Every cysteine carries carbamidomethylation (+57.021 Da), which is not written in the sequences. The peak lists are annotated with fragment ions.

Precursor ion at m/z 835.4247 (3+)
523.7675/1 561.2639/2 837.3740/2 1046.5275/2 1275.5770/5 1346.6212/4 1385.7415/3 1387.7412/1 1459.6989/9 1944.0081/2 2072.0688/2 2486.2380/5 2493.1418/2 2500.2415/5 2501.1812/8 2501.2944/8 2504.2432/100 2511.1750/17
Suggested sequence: no confident match
Measured neutral mass: 2503.252 Da

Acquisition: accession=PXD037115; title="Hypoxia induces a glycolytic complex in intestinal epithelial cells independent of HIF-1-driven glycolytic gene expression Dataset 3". The biological source of the sample is Homo sapiens. Sample conditions: strain: Caco-2; material: cells. The protein sample was treated with trypsin for digestion. Instrument: Q Exactive. The software merged each recognised isotope cluster into one peak at charge 1.